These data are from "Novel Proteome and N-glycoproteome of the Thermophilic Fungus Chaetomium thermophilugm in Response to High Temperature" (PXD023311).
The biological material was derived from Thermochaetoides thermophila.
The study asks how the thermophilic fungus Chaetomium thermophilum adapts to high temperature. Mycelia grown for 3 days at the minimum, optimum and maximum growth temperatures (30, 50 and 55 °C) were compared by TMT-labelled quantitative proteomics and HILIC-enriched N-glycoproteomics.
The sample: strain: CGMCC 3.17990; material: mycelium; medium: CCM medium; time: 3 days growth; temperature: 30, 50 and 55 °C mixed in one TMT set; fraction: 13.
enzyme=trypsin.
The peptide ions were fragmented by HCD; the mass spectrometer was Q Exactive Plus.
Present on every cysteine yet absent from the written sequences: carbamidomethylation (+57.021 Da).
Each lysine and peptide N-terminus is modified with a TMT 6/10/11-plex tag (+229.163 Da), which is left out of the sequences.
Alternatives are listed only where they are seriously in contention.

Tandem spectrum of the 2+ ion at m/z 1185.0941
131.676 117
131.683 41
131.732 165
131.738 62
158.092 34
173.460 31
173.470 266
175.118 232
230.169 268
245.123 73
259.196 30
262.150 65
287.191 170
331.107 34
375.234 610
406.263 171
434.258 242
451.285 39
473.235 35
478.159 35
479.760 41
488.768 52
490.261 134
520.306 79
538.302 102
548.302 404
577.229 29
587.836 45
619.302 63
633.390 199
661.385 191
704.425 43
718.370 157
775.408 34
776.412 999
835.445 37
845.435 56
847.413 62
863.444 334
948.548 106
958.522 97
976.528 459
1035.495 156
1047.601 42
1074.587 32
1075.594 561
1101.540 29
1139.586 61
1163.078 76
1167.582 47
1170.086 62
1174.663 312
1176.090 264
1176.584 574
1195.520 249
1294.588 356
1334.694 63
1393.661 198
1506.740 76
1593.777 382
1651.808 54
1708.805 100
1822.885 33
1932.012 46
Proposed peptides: {"GFNIDSLVVCSTEVEDLSR": "99%"}
Modified residues: only the fixed ones | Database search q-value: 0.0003 | From protein: Acetolactate synthase small subunit-like protein (CTHT_0008710, G0S046) | Location: 112-130 | Species: Chaetomium thermophilum | Precursor neutral mass: 2368.174 Da | Residues the ladder does not order: S11-T12
Peak assignments: b5 (776.412) | y3 (375.234) | p-NH3 2+ (1176.584) | b8 (1075.594) | b7 (976.528) | b3 (548.302) | y14 (1593.777) | y11 (1294.588) | b6 (863.444) | b9 (1174.663) | tag ion (230.169) | p-H2O 2+ (1176.090) | y10 (1195.520) | b2 (434.258) | y1 (175.118) | a4 (633.390) | y12 (1393.661) | b4 (661.385) | a2 (406.263) | b1 (287.191) | y6 (718.370) | y9 (1035.495) | y4 (490.261) | y15 (1708.805) | b7-H2O (958.522) | a3 (520.306) | y13 (1506.740) | y2-NH3 (245.123) | y2 (262.150) | b10 (1334.694) | y5 (619.302) | y7 (847.413) | b6-H2O (845.435) | b13 (1651.808) | a8 (1047.601) | a6 (835.445) | int(CSTE) (478.159) | y4-NH3 (473.235) | y1-NH3 (158.092) | a1 (259.196)